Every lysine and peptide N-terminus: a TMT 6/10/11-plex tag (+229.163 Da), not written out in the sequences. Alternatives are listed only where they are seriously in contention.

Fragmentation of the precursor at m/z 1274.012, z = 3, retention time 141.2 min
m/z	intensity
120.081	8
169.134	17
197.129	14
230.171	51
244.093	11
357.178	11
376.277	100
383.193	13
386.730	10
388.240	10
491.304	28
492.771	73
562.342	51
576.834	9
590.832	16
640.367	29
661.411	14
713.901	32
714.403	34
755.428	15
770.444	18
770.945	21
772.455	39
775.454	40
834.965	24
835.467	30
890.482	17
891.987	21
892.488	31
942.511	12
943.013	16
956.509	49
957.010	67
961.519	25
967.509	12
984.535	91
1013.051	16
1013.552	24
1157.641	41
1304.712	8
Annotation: y1 +K 376.277; y2 +D 491.304; y3 +A 562.342; y4 +V 661.411; y5 +N 775.454; y6 +D 890.482; y7 +A 961.519; y9 +PV 1157.641; y10 +F 1304.712; b2 +SA 388.240; b5 +IRD 772.455; b5 2+ 386.730; b7 +PD 984.535; b7 2+ 492.771; b9 2+ +PV 590.832; b10 2+ +V 640.367; b11 2+ +F 713.901; b12 2+ +L 770.444; b13 2+ +E 834.965; b14 2+ +N 891.987; b15 2+ +E 956.509; b16 2+ +L 1013.051; b5-NH3 755.428; b7-NH3 967.509; PV-CO internal 169.134; PV internal 197.129; EN internal 244.093; LEN internal 357.178; PVAD internal 383.193; Imm-F 120.081; intact tag 230.171; b11 2+ 13C 714.403; b12 2+ 13C 770.945; b13 2+ 13C 835.467; b14 2+ 13C 892.488; b15 2+ 13C 957.010; b16 2+ 13C 1013.552
Peptide call: SAIRDPDPVVFLENELVYGTAFPVADNVADK
Estimated confidence: 0.99
Modified residues: only the fixed ones
Bond coverage: 20 of 30
Precursor neutral mass: 3819.014 Da

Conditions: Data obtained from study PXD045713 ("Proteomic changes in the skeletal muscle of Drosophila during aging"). Source species: Drosophila melanogaster. Sample conditions: run type: fraction series; strain: w1118; material: thorax (skeletal muscle), male; mixed conditions: age 1 week and 8 weeks; fraction: 15. The protease here was trypsin. Which instrument and fragmentation? Orbitrap Fusion and HCD.